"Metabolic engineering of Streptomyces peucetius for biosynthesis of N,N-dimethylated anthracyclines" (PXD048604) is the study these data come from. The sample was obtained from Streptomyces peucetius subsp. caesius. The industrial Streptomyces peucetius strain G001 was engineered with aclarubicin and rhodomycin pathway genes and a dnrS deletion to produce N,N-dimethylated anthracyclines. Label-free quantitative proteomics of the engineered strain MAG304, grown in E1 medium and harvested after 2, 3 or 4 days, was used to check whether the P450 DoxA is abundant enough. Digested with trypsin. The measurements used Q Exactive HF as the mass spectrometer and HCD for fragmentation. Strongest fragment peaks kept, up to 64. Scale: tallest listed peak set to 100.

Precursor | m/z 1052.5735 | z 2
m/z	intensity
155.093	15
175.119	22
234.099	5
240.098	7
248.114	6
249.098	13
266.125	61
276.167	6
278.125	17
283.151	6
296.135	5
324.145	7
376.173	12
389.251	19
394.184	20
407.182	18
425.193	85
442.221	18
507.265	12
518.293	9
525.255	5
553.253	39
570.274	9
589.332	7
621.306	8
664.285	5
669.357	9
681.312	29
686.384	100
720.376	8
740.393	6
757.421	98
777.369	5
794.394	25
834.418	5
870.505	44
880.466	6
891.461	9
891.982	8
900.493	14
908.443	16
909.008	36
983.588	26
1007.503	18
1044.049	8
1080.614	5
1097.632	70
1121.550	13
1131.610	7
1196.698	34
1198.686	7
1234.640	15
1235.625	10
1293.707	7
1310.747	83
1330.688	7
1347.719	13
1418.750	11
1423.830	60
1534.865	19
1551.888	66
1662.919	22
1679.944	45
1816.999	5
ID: TWHQQLNVNLIAPAELTR - 0.99
PTMs: none; Monoisotopic mass: 2103.1225 Da; Error: +4.7 ppm; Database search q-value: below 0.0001; Precursor neutral mass: 2103.132 Da
Peak assignments: {"175.119": "y1", "266.125": "int. HQ", "276.167": "y2", "324.145": "int. WH", "389.251": "y3", "394.184": "int. HQQ", "407.182": "b3-H2O", "425.193": "b3", "507.265": "int. HQQL", "518.293": "y4", "525.255": "a4", "553.253": "b4", "589.332": "y5", "664.285": "b5-NH3", "669.357": "y6-NH3", "681.312": "b5", "686.384": "y6", "740.393": "y7-NH3", "757.421": "y7", "777.369": "b6-NH3", "794.394": "b6", "870.505": "y8", "900.493": "y16-NH3(2+)", "908.443": "b7", "909.008": "y16(2+)", "983.588": "y9", "1007.503": "b8", "1044.049": "prec-NH3(2+)", "1080.614": "y10-NH3", "1097.632": "y10", "1121.550": "b9", "1196.698": "y11", "1234.640": "b10", "1293.707": "y12-NH3", "1310.747": "y12", "1330.688": "b11-NH3", "1347.719": "b11", "1418.750": "b12", "1423.830": "y13", "1534.865": "y14-NH3", "1551.888": "y14", "1662.919": "y15-NH3", "1679.944": "y15", "1816.999": "y16"}